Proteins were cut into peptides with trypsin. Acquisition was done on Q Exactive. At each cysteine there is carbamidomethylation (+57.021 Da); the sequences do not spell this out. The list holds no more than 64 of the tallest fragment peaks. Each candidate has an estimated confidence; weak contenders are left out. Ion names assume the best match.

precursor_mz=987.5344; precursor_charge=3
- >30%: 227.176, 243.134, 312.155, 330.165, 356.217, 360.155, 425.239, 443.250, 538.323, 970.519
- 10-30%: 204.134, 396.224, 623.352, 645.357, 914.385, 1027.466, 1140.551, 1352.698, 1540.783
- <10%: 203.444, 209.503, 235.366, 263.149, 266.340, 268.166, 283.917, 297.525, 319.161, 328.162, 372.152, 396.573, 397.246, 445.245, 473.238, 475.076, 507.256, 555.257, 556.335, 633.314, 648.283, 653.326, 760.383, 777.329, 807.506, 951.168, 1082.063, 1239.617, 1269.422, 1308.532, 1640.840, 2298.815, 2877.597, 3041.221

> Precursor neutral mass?
With 1.00728 as the proton mass, (m/z − 1.00728) × 3 = 2959.581 Da.

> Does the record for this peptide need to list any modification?
The answer is no.

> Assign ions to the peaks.
204.134,y2
319.161,y3
648.283,y6
777.329,y7
914.385,y8
1027.466,y9
1140.551,y10
1239.617,y11
1352.698,y12
1540.783,y14
1082.063,y20²⁺
227.176,b2
356.217,b3
443.250,b4
556.335,b5
425.239,b4-H2O
538.323,b5-H2O
243.134,internal IE
268.166,internal PVA
312.155,internal IES-H2O
328.162,internal AQQ
330.165,internal IES
396.224,internal PVAQ
623.352,internal PVAQQV

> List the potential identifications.
IIESILEPVAQQVSTLVILHEEAEDGK (0.99)

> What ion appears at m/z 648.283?
It is y6 at m/z 648.283: the last 6 residues (EAEDGK), charge 1+.

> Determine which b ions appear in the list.
b2, b3, b4 and b5.

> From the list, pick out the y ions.
y2, y3, y6, y7, y8, y9, y10, y11, y12, y14 and y20.